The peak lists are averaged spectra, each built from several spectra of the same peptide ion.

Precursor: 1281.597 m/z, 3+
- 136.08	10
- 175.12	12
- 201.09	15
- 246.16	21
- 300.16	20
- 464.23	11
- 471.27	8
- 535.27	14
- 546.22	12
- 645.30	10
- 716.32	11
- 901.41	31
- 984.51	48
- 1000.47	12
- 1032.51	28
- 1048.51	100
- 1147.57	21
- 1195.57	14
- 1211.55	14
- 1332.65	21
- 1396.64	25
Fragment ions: 175.12 = y1 +R, 246.16 = y2 +A, 464.23 = y4 +AM[Oxidation], 535.27 = y5 +A, 1048.51 = y10, 1396.64 = y13 +GQY, 201.09 = b2 +AE, 300.16 = b3 +V, 546.22 = b5 +MD, 645.30 = b6 +V, 716.32 = b7 +A, 471.27 = y5-CH4SO, 984.51 = y10-CH4SO, 1147.57 = y11-CH4SO, 1332.65 = y13-CH4SO, 136.08 = imm. Y
ID: AEVMDVAN[Deamidated]AVLDGTDAVMLSAETAAGQYPSETVAAM[Oxidation]AR
Reliability: fairly confident, 85%
Modifications: deamidation on N8 and oxidation on M36
Elemental formula: C160H260N42O61S3
Monoisotopic mass: 3841.7696 Da
Species: Escherichia coli
Residues whose order the peaks leave open: A1-E2, M4-D5, N8-A25, G26-Y28, P29-V33, A35-M36

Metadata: This one is from Escherichia coli. Dissociation method: HCD.